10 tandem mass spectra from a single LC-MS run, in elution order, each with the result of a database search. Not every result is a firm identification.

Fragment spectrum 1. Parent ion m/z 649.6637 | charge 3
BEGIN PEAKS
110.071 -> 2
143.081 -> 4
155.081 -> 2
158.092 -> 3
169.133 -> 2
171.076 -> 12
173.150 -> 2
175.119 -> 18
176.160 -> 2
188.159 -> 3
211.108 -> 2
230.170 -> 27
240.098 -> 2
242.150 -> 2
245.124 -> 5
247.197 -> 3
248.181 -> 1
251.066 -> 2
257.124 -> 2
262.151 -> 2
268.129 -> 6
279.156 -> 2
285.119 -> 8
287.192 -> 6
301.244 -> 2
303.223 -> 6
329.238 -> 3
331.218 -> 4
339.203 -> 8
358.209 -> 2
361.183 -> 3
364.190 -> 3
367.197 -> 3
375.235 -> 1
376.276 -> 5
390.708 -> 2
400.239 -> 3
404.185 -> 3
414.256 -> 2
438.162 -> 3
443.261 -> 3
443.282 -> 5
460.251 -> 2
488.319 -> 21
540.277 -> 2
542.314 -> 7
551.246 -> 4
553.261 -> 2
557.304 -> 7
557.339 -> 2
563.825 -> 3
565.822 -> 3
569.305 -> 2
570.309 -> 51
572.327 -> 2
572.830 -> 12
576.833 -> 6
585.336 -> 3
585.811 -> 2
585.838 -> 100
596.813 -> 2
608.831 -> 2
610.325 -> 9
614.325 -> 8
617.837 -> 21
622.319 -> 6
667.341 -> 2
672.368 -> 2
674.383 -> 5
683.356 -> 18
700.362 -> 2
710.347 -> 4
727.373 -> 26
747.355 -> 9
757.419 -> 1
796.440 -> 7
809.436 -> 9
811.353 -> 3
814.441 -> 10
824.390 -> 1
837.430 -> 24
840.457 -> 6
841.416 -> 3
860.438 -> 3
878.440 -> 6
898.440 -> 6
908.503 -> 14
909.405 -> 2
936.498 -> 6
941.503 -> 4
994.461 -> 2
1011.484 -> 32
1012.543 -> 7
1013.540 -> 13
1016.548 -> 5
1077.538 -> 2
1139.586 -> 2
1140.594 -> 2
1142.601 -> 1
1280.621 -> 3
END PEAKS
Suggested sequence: [+229.1629]-GP[+15.9949]P[+15.9949]GPP[+15.9949]GVP[+15.9949]GNP[+15.9949]GPVGER (confidence 55%); or [+229.1629]-GP[+15.9949]P[+15.9949]GP[+15.9949]PGVP[+15.9949]GNP[+15.9949]GPVGER (confidence 20%)
Annotation (first sequence): y1-NH3 (158.09), y1 (175.12), tag ion (230.17), internal P[+15.9949]GP (268.13), y5²⁺ (279.16), internal P[+15.9949]GN (285.12), b1 (287.19), y3 (361.18), y7²⁺ (364.19), internal PP[+15.9949]GV (367.20), b2 (400.24), y4 (460.25), y5-NH3 (540.28), a4 (542.31), internal P[+15.9949]P[+15.9949]GPP[+15.9949]G (551.25), internal P[+15.9949]GPVGE (553.26), y5 (557.30), b4 (570.31), y6 (614.33), y7-NH3 (710.35), y7 (727.37), a7 (809.44), y8-NH3 (824.39), b7 (837.43), y8 (841.42), y9 (898.44), a8 (908.50), b8 (936.50), y10-NH3 (994.46), y10 (1011.48), y13 (1280.62)

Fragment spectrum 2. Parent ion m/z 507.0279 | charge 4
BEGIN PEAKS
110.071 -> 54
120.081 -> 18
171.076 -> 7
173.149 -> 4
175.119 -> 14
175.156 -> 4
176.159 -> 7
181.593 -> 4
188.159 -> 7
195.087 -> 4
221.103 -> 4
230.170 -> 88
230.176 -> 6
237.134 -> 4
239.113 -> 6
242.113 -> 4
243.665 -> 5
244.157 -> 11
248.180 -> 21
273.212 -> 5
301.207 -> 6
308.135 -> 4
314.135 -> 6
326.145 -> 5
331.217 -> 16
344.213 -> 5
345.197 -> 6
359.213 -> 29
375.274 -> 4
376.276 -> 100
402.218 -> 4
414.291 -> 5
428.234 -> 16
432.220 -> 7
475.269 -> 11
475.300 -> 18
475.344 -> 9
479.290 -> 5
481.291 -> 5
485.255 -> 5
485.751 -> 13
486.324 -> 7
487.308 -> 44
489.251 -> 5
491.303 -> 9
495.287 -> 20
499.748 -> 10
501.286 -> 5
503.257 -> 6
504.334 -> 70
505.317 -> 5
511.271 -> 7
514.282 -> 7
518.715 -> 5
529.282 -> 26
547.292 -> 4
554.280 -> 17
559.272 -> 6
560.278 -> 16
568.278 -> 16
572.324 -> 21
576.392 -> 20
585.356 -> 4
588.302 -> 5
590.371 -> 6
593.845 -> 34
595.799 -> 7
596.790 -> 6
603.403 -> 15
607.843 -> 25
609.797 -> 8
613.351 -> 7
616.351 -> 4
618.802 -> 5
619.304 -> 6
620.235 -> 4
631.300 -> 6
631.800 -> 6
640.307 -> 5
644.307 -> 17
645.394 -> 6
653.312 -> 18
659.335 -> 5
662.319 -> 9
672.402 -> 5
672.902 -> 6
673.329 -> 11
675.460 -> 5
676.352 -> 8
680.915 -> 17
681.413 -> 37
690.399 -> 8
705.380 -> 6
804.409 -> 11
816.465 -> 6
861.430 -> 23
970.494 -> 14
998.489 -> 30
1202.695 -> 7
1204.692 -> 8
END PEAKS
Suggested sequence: [+229.1629]-ES[-18.0106]TFQGHHTSVVQK[+229.1629] (confidence 55%); or [+229.1629]-EST[-18.0106]FQGHHTSVVQK[+229.1629] (confidence 30%)
Annotation (first sequence): immonium H (110.07), immonium F (120.08), internal S[-18.0106]T (171.08), internal GH (195.09), internal HT-H2O (221.10), tag ion (230.17), internal HT (239.11), y2-NH3²⁺ (244.16), internal HTS-H2O (308.14), internal HTS (326.15), a1 (331.22), b1 (359.21), y1 (376.28), b2 (428.23), y2-H2O (486.32), y2-NH3 (487.31), b7²⁺ (499.75), a3 (501.29), y2 (504.33), b3-H2O (511.27), b3 (529.28), b8-H2O²⁺ (559.27), b8²⁺ (568.28), y3 (603.40), b9-H2O²⁺ (609.80), b9²⁺ (618.80), b9²⁺ iso1 (619.30), b10-H2O²⁺ (653.31), b10²⁺ (662.32), b4 (676.35), b5 (804.41), b6 (861.43), a7 (970.49), b7 (998.49)

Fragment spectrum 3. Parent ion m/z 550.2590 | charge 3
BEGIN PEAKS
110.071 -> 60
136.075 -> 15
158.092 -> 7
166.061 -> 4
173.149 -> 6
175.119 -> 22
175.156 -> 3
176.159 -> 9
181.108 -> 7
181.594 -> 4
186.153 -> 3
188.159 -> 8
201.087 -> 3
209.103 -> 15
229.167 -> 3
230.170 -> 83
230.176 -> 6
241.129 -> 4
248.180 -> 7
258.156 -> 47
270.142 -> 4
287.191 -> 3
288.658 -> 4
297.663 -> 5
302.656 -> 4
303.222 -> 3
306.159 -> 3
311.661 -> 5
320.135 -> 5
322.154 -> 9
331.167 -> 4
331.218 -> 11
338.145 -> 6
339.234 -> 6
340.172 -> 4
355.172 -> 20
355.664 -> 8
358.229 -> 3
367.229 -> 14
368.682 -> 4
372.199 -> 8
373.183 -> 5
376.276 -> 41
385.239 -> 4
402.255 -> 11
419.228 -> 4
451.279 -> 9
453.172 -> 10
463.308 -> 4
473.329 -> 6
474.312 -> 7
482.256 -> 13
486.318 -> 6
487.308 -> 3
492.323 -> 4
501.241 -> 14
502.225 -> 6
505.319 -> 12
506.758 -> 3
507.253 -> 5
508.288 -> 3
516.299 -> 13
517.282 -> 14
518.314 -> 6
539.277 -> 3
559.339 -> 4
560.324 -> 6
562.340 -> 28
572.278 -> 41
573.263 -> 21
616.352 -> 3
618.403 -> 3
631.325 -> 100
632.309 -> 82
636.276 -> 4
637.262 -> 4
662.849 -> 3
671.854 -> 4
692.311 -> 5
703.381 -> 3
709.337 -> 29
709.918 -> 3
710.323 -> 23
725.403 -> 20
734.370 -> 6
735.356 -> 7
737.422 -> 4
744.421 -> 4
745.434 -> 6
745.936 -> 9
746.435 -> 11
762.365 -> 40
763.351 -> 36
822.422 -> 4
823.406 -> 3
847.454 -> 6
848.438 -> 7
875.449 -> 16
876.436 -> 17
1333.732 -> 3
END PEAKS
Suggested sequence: [+229.1629]-TAN[+0.9840]DMIHAENM[+15.9949]R (confidence 70%); or [+229.1629]-TANDMIHAEN[+0.9840]M[+15.9949]R (confidence 20%)
Annotation (first sequence): immonium H (110.07), y1-NH3 (158.09), y1 (175.12), tag ion (230.17), y2-CH4SO (258.16), a1 (303.22), internal HAE-H2O (320.14), y2 (322.15), b1 (331.22), internal HAE (338.15), y3-CH4SO (372.20), b2 (402.26), y4-CH4SO (501.24), b7²⁺ (507.25), b3 (517.28), y5-CH4SO (572.28), b4 (632.31), y5 (636.28), y6-CH4SO (709.34), a5 (735.36), b5 (763.35), y7-CH4SO (822.42), a6 (848.44), b6 (876.44)

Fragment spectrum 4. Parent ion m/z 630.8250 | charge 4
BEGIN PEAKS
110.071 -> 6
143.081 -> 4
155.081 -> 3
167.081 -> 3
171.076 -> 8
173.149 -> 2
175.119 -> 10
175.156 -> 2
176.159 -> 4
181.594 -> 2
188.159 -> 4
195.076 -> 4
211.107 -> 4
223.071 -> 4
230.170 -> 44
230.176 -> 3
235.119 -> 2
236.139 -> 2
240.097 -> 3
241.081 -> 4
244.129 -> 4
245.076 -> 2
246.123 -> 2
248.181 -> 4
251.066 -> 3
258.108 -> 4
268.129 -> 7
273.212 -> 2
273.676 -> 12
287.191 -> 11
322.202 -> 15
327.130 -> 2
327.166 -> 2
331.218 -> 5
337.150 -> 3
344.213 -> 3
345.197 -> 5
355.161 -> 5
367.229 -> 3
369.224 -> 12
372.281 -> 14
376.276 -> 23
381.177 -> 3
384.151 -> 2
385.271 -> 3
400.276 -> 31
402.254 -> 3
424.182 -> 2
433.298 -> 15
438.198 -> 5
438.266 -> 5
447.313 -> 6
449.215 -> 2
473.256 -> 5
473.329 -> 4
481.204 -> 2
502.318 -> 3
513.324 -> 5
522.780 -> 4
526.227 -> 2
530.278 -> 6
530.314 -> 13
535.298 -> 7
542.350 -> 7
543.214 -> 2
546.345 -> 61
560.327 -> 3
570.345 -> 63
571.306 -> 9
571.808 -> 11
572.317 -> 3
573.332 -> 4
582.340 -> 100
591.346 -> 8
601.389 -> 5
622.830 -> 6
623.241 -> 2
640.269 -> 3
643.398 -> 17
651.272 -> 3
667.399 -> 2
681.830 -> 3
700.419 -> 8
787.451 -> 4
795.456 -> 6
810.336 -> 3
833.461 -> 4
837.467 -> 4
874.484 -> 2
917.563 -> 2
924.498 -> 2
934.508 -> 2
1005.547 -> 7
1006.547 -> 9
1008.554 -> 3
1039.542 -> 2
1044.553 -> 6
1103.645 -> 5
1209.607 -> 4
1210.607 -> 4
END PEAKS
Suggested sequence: [+229.1629]-GLP[+15.9949]GPP[+15.9949]GSNGNP[+15.9949]GPP[+15.9949]GSSGPP[+15.9949]GK[+229.1629] (confidence 75%)
Annotation: internal P[+15.9949]G-CO (143.08), internal GP (155.08), internal P[+15.9949]G (171.08), internal PP[+15.9949] (211.11), tag ion (230.17), internal P[+15.9949]GS-H2O (240.10), internal P[+15.9949]GS (258.11), internal P[+15.9949]GP (268.13), y3²⁺ (273.68), b1 (287.19), y4²⁺ (322.20), internal PP[+15.9949]GS (355.16), a2 (372.28), y1 (376.28), internal P[+15.9949]GPP[+15.9949] (381.18), b2 (400.28), y2 (433.30), internal P[+15.9949]GPP[+15.9949]G (438.20), b3 (513.32), y9²⁺ (522.78), internal PP[+15.9949]GSNG (526.23), a4 (542.35), internal P[+15.9949]GSNGN (543.21), y3 (546.35), b4 (570.35), y10²⁺ (571.31), y10²⁺ iso1 (571.81), y4 (643.40), b5 (667.40), y5 (700.42), y6 (787.45), b7 (837.47), y7 (874.48), b8 (924.50), y9 (1044.55), b11 (1209.61), b11 iso1 (1210.61)

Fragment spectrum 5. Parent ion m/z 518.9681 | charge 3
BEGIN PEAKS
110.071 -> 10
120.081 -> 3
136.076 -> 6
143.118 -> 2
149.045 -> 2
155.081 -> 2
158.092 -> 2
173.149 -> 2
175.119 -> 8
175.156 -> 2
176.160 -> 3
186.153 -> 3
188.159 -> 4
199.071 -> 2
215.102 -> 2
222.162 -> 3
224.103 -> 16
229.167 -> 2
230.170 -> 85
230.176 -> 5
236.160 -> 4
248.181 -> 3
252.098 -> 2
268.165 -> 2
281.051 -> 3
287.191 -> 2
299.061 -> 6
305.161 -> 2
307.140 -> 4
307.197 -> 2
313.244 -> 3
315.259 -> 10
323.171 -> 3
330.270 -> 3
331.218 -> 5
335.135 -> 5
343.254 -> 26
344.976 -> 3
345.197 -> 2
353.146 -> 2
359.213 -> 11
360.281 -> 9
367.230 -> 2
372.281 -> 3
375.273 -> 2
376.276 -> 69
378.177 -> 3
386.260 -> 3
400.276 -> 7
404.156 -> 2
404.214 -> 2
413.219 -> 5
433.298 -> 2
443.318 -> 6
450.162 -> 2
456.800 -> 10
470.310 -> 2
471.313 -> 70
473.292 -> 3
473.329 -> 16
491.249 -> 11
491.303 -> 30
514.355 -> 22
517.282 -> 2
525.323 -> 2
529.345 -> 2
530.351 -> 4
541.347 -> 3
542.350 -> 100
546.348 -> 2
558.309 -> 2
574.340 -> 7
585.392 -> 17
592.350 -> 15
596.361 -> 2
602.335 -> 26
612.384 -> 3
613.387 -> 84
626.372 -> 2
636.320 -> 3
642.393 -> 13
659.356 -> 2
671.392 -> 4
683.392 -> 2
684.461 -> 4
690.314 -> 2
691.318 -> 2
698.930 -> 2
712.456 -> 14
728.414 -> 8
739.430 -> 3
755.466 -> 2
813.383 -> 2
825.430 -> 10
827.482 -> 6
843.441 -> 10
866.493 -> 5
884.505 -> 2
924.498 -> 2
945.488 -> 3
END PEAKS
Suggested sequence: [+229.1629]-LQAAVDGPT[-18.0106]DK[+229.1629] (confidence 70%)
Annotation: internal GP (155.08), internal T[-18.0106]D (199.07), internal VD (215.10), tag ion (230.17), a1 (315.26), b1 (343.25), internal DGPT[-18.0106] (353.15), y1 (376.28), y6-H2O²⁺ (413.22), a2 (443.32), b2 (471.31), y2-H2O (473.29), y2 (491.30), a3 (514.36), b3-NH3 (525.32), b3 (542.35), y3 (574.34), a4 (585.39), b4-NH3 (596.36), b4 (613.39), y4 (671.39), a5 (684.46), b5 (712.46), y5 (728.41), y6-H2O (825.43), b6 (827.48), y6 (843.44), b7-H2O (866.49), b7 (884.51), y7-H2O (924.50)

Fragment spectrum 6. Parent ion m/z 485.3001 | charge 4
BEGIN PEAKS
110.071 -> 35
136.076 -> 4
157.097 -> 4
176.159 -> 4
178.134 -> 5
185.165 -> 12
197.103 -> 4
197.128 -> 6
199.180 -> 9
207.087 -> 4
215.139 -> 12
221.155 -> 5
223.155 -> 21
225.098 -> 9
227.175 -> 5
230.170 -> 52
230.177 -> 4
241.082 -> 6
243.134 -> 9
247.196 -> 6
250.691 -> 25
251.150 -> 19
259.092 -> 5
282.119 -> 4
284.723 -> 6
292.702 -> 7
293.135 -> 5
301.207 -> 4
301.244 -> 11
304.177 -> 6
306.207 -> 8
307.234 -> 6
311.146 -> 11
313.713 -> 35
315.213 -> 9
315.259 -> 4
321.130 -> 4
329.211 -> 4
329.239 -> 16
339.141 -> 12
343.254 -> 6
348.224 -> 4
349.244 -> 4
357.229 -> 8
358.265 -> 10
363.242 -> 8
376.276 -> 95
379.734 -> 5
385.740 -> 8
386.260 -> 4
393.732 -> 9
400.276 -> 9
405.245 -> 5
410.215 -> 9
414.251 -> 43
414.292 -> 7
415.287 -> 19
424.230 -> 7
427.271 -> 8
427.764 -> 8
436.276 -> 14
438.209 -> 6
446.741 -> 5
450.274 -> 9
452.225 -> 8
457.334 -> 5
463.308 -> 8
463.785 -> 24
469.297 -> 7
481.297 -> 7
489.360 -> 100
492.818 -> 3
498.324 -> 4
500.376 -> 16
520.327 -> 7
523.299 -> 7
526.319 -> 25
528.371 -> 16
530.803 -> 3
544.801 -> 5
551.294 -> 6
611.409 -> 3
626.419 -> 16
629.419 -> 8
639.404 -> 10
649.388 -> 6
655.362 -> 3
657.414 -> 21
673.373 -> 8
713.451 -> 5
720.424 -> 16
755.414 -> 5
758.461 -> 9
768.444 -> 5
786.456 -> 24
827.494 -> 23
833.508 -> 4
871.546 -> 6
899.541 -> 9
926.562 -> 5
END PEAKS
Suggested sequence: K[+229.1629]GLEELLVGGSHLK[+229.1629] (confidence 90%); or [+229.1629]-KGLEELLVGGSHLK[+229.1629] (confidence 10%)
Monoisotopic mass: 1937.1715 Da; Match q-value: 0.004
Annotation (first sequence): immonium H (110.07), internal VG (157.10), internal SH-CO (197.10), internal LL-CO (199.18), internal SH-H2O (207.09), internal LE-CO (215.14), internal HL-CO (223.16), internal SH (225.10), internal LL (227.18), tag ion (230.17), internal EE-H2O (241.08), internal LE (243.13), internal HL (251.15), internal EE (259.09), internal GSH (282.12), y3²⁺ (313.71), b4²⁺ (329.21), internal GGSH (339.14), y4-H2O²⁺ (348.22), y4²⁺ (357.23), y1-H2O (358.27), y1 (376.28), y5²⁺ (385.74), b5²⁺ (393.73), y6-H2O²⁺ (405.25), y6²⁺ (414.25), b2 (415.29), b6²⁺ (450.27), y7²⁺ (463.79), y2 (489.36), a3 (500.38), y8²⁺ (520.33), b3 (528.37), y3 (626.42), a4 (629.42), b4-H2O (639.40), b4 (657.41), y4 (713.45), a5 (758.46), b5-H2O (768.44), b5 (786.46), y6 (827.49), a6 (871.55), b6 (899.54), y7 (926.56)

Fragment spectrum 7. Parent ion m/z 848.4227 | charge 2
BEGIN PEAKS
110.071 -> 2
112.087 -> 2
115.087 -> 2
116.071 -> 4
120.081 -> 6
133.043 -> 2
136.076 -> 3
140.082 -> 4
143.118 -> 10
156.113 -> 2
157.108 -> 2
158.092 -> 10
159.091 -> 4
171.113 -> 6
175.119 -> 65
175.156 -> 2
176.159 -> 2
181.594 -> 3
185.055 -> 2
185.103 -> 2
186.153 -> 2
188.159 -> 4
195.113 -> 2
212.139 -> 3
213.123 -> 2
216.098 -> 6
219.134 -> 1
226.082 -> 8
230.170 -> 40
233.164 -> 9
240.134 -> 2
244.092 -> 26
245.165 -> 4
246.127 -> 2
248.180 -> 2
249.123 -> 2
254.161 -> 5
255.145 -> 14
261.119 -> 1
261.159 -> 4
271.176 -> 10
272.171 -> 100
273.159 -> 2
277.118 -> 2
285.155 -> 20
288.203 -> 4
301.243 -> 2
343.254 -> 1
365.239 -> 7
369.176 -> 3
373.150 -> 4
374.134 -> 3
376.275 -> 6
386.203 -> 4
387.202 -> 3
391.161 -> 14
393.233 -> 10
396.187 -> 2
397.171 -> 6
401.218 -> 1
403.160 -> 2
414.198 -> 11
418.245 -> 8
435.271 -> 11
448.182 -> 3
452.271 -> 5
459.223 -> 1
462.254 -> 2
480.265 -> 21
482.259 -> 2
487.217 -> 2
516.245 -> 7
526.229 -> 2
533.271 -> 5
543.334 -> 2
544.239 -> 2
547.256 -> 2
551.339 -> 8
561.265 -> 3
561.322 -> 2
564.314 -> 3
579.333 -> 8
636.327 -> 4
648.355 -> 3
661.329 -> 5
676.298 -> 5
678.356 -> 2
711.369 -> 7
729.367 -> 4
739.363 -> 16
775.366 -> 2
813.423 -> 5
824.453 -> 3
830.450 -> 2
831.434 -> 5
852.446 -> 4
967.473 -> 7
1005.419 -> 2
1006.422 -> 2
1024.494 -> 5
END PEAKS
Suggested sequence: [+229.1629]-YSVC[+57.0215]IN[+0.9840]GVWDPR (confidence 90%)
Monoisotopic mass: 1694.8289 Da
Annotation: immonium R-NH3 (112.09), immonium C(cam) (133.04), immonium Y (136.08), y1-H2O (157.11), y1-NH3 (158.09), immonium W (159.09), y1 (175.12), tag ion (230.17), y2-H2O (254.16), y2-NH3 (255.15), y2 (272.17), a1 (365.24), y3 (387.20), b1 (393.23), a2 (452.27), b2-H2O (462.25), b2 (480.27), a3 (551.34), b3-H2O (561.32), b3 (579.33), a4 (711.37), y6 (729.37), b4 (739.36), a5 (824.45), b5 (852.45), b6 (967.47), b7 (1024.49)

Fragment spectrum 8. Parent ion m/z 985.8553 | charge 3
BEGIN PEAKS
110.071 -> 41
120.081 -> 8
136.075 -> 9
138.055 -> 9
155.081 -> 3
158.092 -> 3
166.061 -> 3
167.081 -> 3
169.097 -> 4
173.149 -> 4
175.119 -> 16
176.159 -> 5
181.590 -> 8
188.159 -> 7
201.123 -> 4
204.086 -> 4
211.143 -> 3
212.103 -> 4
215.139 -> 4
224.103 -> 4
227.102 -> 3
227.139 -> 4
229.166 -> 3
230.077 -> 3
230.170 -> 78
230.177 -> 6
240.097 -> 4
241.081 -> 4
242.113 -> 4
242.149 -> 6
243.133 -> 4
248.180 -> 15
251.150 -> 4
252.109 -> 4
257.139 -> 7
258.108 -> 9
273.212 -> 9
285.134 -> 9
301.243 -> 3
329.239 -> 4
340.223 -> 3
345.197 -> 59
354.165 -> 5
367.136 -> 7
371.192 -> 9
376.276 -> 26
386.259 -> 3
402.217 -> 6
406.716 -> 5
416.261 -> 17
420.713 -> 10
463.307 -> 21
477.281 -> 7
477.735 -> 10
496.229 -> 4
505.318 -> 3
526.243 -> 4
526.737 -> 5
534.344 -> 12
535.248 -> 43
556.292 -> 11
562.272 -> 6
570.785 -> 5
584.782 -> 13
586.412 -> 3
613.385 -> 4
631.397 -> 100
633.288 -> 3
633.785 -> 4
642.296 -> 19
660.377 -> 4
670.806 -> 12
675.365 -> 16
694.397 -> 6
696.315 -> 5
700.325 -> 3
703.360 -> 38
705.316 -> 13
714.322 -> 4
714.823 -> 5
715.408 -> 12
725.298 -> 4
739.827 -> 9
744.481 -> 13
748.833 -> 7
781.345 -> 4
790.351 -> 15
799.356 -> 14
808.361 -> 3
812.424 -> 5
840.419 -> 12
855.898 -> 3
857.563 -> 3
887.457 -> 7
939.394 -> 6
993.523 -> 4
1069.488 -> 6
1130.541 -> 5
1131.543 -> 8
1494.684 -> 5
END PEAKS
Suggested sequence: [+229.1629]-N[+0.9840]GPGFHNDVDGSSTIQELLIPASK[+229.1629] (confidence 99%)
Monoisotopic mass: 2954.5391 Da; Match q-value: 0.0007
Annotation: immonium H (110.07), immonium F (120.08), internal GP (155.08), internal PA (169.10), internal IP (211.14), internal GPG (212.10), internal TI (215.14), internal ND (230.08), tag ion (230.17), internal QE-H2O (240.10), internal IQ (242.15), internal EL (243.13), internal HN (252.11), internal FH-CO (257.14), internal QE (258.11), internal FH (285.13), b1 (345.20), internal HND (367.14), internal IQE (371.19), y1 (376.28), b2 (402.22), b6²⁺ (420.71), y2 (463.31), b7²⁺ (477.74), b8-H2O²⁺ (526.24), b8-NH3²⁺ (526.74), y3 (534.34), b8²⁺ (535.25), b4 (556.29), b9²⁺ (584.78), y4-H2O (613.39), y4 (631.40), b10-H2O²⁺ (633.29), b10-NH3²⁺ (633.79), b10²⁺ (642.30), b11²⁺ (670.81), a5 (675.37), b5 (703.36), b12-H2O²⁺ (705.32), b12²⁺ (714.32), b12²⁺ iso1 (714.82), y5 (744.48), b13-H2O²⁺ (748.83), b14-H2O²⁺ (799.36), b14²⁺ (808.36), a6 (812.42), b6 (840.42), b15-H2O²⁺ (855.90), y6 (857.56), b8 (1069.49)

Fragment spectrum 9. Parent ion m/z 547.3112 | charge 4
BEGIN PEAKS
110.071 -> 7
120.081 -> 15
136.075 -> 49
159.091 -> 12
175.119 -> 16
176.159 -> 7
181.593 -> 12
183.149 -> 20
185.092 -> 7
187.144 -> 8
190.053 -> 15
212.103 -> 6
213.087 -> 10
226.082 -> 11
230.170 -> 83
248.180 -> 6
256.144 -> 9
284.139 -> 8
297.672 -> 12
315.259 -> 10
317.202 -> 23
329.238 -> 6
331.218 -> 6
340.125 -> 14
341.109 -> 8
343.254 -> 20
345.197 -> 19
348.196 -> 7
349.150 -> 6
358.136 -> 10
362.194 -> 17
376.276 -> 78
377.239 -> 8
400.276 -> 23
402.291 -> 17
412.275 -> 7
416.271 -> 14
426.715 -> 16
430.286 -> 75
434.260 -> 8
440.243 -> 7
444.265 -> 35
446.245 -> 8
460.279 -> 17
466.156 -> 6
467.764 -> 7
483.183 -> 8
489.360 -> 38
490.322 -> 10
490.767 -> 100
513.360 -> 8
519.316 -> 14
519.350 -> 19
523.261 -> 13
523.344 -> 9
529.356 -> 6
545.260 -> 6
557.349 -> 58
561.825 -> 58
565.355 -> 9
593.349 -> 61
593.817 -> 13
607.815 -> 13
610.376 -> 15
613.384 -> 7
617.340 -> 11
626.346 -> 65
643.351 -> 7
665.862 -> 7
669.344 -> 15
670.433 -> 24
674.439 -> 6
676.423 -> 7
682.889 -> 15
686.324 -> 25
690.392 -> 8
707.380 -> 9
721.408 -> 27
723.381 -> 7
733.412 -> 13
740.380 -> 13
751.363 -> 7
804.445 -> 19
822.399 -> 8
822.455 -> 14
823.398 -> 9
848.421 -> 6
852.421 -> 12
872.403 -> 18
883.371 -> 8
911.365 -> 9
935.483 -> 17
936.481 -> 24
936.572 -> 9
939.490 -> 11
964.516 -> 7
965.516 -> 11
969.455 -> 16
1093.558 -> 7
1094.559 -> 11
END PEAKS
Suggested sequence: [+229.1629]-SIYQTLEGAVQAGQLK[+229.1629], carrying a sodium ion in place of a proton (+21.982 Da) at an undetermined site (confidence 90%)
Annotation: immonium Y (136.08), tag ion (230.17), b1 (317.20), y1 (376.28), a2 (402.29), b2-H2O (412.28), b2 (430.29), y2 (489.36), a3 (565.36), b3 (593.35), y10-H2O²⁺ (617.34), y10²⁺ (626.35), y4 (674.44), y11²⁺ (682.89), b4 (721.41), y12²⁺ (733.41), b5-H2O (804.45), b5 (822.46)

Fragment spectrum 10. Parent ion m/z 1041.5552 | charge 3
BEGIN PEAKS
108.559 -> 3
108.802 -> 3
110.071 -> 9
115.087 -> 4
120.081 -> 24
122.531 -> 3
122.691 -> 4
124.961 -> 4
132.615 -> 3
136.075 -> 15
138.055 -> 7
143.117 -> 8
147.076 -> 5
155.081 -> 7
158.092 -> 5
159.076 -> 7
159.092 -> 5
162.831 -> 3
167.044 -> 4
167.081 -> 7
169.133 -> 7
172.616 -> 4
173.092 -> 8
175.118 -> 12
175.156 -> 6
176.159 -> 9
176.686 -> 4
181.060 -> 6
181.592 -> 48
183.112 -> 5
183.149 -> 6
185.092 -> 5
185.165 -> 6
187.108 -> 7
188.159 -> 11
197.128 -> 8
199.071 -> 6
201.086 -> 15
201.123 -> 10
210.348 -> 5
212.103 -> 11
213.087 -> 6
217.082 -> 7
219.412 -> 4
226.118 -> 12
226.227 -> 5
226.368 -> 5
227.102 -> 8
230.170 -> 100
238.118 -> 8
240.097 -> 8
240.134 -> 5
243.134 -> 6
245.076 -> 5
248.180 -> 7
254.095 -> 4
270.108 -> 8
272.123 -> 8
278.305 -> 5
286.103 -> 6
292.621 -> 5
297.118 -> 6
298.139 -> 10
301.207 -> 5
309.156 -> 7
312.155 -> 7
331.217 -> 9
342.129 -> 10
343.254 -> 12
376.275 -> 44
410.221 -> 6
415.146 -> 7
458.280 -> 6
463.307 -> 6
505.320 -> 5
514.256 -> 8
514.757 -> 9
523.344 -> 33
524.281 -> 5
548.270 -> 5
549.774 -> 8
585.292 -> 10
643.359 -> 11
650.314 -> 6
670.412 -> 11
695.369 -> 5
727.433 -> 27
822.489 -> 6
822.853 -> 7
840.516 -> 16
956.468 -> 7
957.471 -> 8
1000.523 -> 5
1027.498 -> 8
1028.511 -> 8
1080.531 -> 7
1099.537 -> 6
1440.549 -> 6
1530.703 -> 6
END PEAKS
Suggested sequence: TGPAATTLADGAAAEALVESSEVAVIGFFK[+229.1629] (confidence 90%)
Monoisotopic mass: 3121.6386 Da; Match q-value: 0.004
Annotation: immonium F (120.08), b2 (159.08), internal GPA (226.12), tag ion (230.17), b3-H2O (238.12), internal PAA (240.13), internal AAE (272.12), b4-H2O (309.16), y1 (376.28), y2 (523.34), y3 (670.41), b8-H2O (695.37), y4 (727.43), y5 (840.52), b11 (956.47), b11 iso1 (957.47), b12 (1027.50), b13-H2O (1080.53)

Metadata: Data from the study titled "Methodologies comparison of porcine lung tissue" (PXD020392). The specimen is from Sus scrofa domesticus. Lung proteins extracted by boiling in SDS/NP-40 lysis buffer, BCA and in-gel quantitation, TMT 11-plex labelling, peptide fractionation, Orbitrap LC-MS with MS2, SPS-MS3 or RTS-MS3 acquisition. Experimental condition: material: lung tissue; tmt mix: control and hydrogen sulfide inhalation lung samples; fraction: fraction 4. Cleavage enzyme: trypsin. Instrument and fragmentation method: Orbitrap Fusion Lumos, HCD.